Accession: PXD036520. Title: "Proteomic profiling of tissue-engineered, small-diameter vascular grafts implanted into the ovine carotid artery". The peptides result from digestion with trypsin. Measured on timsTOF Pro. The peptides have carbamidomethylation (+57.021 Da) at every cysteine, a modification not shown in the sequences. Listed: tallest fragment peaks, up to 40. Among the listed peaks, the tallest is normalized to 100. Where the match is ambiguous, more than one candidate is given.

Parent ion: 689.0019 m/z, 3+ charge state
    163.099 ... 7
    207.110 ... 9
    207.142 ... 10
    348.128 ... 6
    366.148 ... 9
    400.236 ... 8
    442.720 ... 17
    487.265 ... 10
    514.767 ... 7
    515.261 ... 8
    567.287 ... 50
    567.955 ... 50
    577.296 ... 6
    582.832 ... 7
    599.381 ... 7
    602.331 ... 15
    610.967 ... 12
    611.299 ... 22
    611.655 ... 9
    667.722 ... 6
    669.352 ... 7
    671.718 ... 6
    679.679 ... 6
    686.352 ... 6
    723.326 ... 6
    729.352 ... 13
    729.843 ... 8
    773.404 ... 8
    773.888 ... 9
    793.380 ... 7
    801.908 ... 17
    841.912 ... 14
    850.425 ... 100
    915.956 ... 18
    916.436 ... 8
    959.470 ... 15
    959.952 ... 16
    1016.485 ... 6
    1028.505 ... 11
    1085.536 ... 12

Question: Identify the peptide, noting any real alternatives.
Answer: {"FSMPGFKGQGPDVDMNLPK": 0.99}

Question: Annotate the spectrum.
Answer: 850.43 -> y_16²⁺, 567.29 -> y_16³⁺, 611.30 -> y_17³⁺ isotope, 915.96 -> y_17²⁺, 801.91 -> y_15²⁺, 959.95 -> b_18²⁺, 959.47 -> y_18²⁺, 602.33 -> y_5, 841.91 -> y_16-NH3²⁺, 610.97 -> y_17³⁺, 1085.54 -> y_10, 1028.51 -> y_9, 366.15 -> b_3, 207.11 -> a_2, 773.40 -> y_14²⁺, 514.77 -> y_9²⁺, 793.38 -> y_15-NH3²⁺, 723.33 -> b_14-H2O²⁺